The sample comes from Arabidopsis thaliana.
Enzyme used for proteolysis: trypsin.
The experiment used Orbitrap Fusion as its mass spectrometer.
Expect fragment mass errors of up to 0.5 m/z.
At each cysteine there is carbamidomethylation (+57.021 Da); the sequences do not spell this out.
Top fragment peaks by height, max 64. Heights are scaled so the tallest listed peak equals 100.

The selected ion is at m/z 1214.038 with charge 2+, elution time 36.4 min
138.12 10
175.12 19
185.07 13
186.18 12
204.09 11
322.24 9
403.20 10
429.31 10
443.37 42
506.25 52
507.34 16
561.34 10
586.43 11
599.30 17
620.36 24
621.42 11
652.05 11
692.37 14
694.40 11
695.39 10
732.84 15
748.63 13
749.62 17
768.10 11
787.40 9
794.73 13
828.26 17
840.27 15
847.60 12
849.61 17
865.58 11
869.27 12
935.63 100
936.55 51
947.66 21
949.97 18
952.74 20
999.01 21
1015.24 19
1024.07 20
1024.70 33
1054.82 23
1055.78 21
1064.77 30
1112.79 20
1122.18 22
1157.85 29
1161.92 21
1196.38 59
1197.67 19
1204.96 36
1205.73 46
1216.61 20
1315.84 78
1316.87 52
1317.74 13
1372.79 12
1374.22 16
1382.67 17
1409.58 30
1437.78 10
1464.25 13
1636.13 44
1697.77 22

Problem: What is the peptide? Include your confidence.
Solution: LADETTVAEDCSEEEKNPSFR, high, 99%

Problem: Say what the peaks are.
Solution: 175.12 y1 | 322.24 y2 | 506.25 y4 | 620.36 y5 | 748.63 y6 | 1382.67 y11 | 749.62 y12^2+ | 1697.77 y14 | 849.61 y14^2+ | 1064.77 y18^2+ | 1122.18 y19^2+ | 1157.85 y20^2+ | 185.07 b2 | 429.31 b4 | 1204.96 precursor-H2O^2+ | 507.34 y4 isotope | 621.42 y5 isotope

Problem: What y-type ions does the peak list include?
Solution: y1, y2, y4, y5, y6, y11, y12, y14, y18, y19 and y20.

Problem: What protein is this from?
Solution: Deoxyhypusine synthase (DHS, Q9FI94), residues 71 to 91; it is shared, with other genes numbering 1.

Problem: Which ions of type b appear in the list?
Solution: b2 and b4.